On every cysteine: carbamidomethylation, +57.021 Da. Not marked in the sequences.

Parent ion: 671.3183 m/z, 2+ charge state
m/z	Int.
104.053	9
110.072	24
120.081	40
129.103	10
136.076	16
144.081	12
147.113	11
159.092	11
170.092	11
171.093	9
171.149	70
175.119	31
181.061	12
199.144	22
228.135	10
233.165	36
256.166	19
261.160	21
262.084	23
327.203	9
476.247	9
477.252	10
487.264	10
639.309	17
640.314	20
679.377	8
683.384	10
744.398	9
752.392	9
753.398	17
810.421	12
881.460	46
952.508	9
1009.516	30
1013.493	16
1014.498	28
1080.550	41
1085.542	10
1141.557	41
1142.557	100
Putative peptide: NM[Oxidation]AGAAMYELVR [99%]
Modified residues: oxidation on M2 | Error: +0.3 ppm | Share of listed intensity explained: 26% | Bond coverage: 7 of 11 | Source protein: V-type proton ATPase catalytic subunit A (ATP6V1A, Q90647) | Residues: 33-44 | Species: Gallus gallus | Observed mass: 1340.622 Da | Termini: one end was not made by the enzyme | Residues whose order the peaks leave open: N1-M2, Y8-V11
Ions assigned:
104.05,imm(M)
136.08,imm(Y)
175.12,y1
262.08,b2
679.38,y5
810.42,y6
881.46,y7
952.51,y8
1009.52,y9
1080.55,y10

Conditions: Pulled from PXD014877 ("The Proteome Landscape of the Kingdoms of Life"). Recorded for this sample: organism: Gallus gallus; fraction: high-pH fraction 7. Proteins were digested with trypsin. Peptides were fragmented with HCD and the spectra were recorded on Q Exactive.